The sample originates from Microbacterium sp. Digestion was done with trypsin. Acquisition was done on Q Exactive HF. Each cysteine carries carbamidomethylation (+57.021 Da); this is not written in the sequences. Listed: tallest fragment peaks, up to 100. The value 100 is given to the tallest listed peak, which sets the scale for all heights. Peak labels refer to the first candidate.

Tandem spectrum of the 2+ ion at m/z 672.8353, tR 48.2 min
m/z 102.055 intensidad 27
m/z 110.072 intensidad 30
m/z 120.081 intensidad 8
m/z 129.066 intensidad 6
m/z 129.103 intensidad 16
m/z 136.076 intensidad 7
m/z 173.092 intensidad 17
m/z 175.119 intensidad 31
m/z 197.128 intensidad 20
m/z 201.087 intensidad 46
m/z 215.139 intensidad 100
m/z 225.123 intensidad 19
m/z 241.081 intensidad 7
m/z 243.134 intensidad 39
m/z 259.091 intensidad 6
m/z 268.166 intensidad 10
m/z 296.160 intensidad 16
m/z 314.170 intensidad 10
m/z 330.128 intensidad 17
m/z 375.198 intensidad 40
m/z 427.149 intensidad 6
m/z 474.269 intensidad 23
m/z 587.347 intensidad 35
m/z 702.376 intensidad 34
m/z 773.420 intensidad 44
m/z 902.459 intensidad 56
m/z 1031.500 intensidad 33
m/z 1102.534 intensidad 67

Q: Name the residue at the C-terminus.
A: That is arginine (R).

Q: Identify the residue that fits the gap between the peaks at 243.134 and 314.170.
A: A residue mass of 71.037, that of alanine (A), matches the observed gap of 71.036.

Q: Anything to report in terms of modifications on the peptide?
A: Modifications to report: none.

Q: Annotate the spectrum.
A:
ion	m/z
y(1)	175.119
y(3)	375.198
y(4)	474.269
y(5)	587.347
y(6)	702.376
y(7)	773.420
y(8)	902.459
y(9)	1031.500
y(10)	1102.534
b(2)	243.134
b(3)	314.170
b(2)-H2O	225.123
b(3)-H2O	296.160
a(1)	102.055
a(2)	215.139
int(AE-CO)	173.092
int(AE)	201.087
int(EE-H2O)	241.081
int(EE)	259.091
int(AEE)	330.128

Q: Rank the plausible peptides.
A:
- ELAEEADLVAER 99%

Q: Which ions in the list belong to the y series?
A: y1, y3, y4, y5, y6, y7, y8, y9 and y10.